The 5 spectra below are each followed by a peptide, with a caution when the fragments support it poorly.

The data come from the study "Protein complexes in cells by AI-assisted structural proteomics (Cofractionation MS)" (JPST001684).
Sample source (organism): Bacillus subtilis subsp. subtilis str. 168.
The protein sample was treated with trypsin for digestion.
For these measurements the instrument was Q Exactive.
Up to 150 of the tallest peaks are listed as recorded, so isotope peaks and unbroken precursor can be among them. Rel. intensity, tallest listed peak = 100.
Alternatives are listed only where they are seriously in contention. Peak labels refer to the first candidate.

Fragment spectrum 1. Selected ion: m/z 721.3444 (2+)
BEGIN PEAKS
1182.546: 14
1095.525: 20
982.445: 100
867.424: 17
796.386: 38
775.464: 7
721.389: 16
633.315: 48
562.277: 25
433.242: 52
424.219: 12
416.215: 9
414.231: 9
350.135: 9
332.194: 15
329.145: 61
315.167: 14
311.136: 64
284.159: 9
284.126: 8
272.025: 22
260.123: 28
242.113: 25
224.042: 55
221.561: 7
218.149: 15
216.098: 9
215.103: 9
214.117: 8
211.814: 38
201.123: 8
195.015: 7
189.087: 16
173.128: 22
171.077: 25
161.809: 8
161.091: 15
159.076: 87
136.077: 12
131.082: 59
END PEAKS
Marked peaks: -
Proposed sequence: unidentified
Measured neutral mass: 1440.674 Da

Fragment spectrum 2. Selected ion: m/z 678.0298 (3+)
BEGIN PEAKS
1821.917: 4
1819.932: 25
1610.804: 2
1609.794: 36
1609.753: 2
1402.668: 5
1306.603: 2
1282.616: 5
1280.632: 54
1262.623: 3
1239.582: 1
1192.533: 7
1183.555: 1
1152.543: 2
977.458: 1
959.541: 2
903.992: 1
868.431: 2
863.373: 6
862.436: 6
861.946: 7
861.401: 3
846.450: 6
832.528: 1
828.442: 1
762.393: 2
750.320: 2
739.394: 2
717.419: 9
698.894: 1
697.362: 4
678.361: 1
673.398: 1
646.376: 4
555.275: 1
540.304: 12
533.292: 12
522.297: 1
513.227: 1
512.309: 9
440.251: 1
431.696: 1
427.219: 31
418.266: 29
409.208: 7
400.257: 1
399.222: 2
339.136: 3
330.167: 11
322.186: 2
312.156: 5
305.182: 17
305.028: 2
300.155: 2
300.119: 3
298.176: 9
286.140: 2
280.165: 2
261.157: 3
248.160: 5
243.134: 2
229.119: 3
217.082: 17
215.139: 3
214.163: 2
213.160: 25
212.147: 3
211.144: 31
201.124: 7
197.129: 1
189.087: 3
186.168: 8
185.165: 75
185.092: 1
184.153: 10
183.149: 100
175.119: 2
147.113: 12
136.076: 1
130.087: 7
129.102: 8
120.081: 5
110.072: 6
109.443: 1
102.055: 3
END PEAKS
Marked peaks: 102.06 -> imm E, 129.10 -> y(1)-H2O, 130.09 -> y(1)-NH3, 147.11 -> y(1), 183.15 -> int. PI-CO, 184.15 -> int. PI-CO isotope, 185.09 -> int. PS, 185.17 -> a(2), 186.17 -> a(2) isotope, 189.09 -> int. SE-CO, 197.13 -> int. VP, 201.12 -> y(4)-NH3²⁺, 211.14 -> int. PI, 212.15 -> int. PI isotope, 213.16 -> b(2), 214.16 -> b(2) isotope, 215.14 -> int. EI-CO, 217.08 -> int. SE, 229.12 -> int. ID, 243.13 -> int. EI, 248.16 -> y(2), 280.17 -> int. PIS-H2O, 286.14 -> int. DIG, 298.18 -> int. PIS, 300.16 -> int. AID, 305.18 -> y(3), 312.16 -> int. ISE-H2O, 330.17 -> int. ISE, 399.22 -> int. IDIG, 400.26 -> y(4)-H2O, 418.27 -> y(4), 427.22 -> int. PISE, 533.29 -> y(5), 540.30 -> int. PISEI, 646.38 -> y(6), 697.36 -> y(13)²⁺, 717.42 -> y(7), 828.44 -> y(8)-H2O, 846.45 -> y(8), 861.95 -> y(16)²⁺, 959.54 -> y(9), 1262.62 -> y(12)-H2O, 1280.63 -> y(12), 1609.79 -> y(15), 1610.80 -> y(15) isotope, 1819.93 -> y(17)
Proposed sequence: IVPISEIPSDLEAIDIGTK and a sodium ion in place of a proton (+21.982 Da), position not fixed by the fragments (90%)
Protein: Phosphoglycerate kinase (pgk, P40924)
Residues: 280-298
Measured neutral mass: 2031.068 Da

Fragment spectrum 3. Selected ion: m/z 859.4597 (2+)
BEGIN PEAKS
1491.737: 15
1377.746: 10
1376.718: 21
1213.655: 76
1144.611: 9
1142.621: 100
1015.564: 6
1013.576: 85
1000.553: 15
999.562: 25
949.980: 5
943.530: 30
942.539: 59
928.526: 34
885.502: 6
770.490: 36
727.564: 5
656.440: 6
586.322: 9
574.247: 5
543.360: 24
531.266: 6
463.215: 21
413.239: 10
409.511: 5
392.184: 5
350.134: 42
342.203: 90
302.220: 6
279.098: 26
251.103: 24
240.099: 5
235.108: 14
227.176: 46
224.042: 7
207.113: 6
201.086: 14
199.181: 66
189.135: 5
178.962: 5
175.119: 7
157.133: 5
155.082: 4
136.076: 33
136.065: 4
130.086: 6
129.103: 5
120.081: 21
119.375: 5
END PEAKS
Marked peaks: 136.08 -> imm Y, 189.14 -> y(1), 199.18 -> a(2), 201.09 -> int. AE, 207.11 -> int. YA-CO, 227.18 -> b(2), 235.11 -> int. YA, 251.10 -> int. DY-CO, 279.10 -> int. DY, 302.22 -> y(2), 342.20 -> b(3), 350.13 -> int. DYA, 392.18 -> int. LDY, 543.36 -> y(5), 656.44 -> y(6), 770.49 -> y(7), 942.54 -> y(9), 1013.58 -> y(10), 1142.62 -> y(11), 1213.66 -> y(12), 1376.72 -> y(13), 1491.74 -> y(14)
Proposed sequence: LLDYAEAGDNIGALLR[Methyl] (85%)
Mods: methylation on R16
Formula: C76H124N20O25
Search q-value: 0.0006
Protein: Elongation factor Tu (tuf, P33166)
Residues: 267-282
Measured neutral mass: 1716.905 Da

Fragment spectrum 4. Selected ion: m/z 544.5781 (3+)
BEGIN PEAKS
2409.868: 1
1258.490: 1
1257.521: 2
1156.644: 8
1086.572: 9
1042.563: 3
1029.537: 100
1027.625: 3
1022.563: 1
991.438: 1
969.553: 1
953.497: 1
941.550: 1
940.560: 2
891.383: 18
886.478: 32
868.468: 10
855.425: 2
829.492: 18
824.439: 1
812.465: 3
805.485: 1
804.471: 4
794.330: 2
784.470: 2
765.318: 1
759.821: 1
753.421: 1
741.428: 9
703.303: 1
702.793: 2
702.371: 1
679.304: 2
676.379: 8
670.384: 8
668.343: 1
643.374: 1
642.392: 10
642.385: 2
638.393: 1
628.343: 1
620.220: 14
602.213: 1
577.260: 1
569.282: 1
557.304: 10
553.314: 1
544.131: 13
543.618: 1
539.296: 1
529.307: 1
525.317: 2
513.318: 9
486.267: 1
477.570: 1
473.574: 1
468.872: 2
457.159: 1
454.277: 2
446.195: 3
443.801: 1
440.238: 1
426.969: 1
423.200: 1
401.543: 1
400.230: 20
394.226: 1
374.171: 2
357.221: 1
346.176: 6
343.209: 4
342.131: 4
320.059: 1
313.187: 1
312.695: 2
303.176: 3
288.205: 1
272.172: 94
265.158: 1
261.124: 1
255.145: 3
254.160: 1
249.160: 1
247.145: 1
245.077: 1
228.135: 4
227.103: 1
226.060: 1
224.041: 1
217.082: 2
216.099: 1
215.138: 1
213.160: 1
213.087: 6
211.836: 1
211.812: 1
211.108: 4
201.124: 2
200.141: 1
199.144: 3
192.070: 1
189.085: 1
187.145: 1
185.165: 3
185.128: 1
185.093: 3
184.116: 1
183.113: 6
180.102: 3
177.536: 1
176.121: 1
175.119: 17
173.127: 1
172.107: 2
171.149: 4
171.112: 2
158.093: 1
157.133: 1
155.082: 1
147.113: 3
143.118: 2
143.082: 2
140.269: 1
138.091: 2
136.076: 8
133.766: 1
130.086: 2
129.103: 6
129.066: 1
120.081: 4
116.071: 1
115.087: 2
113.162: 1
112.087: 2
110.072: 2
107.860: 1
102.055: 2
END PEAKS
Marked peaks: 102.06 -> imm E, 110.07 -> imm H, 112.09 -> imm R-NH3, 120.08 -> imm F, 158.09 -> y(1)-NH3, 175.12 -> y(1), 176.12 -> y(1) isotope, 200.14 -> a(2), 211.11 -> b(2)-NH3, 228.14 -> b(2), 303.18 -> y(3), 423.20 -> y(7)²⁺, 440.24 -> y(4), 468.87 -> y(12)³⁺, 569.28 -> y(5), 702.79 -> y(12)²⁺, 759.82 -> y(13)²⁺, 1257.52 -> y(11)
Proposed sequence: LNFSH[Oxidation]GDFEEHGAR (30%)
Measured neutral mass: 1630.712 Da

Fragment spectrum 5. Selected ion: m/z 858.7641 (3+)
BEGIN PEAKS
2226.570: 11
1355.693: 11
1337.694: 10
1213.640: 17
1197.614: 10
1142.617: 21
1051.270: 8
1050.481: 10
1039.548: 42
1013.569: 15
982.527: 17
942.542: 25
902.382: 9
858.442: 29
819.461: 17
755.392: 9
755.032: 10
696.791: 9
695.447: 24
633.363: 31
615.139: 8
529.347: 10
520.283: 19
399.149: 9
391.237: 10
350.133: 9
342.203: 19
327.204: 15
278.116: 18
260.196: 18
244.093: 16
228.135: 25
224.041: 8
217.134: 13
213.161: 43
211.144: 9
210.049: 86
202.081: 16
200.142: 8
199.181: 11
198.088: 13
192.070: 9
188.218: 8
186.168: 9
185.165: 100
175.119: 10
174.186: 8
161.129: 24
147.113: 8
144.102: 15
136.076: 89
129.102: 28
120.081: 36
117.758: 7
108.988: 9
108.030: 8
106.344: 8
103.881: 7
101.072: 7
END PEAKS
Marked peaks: -
Proposed sequence: unidentified
Measured neutral mass: 2573.270 Da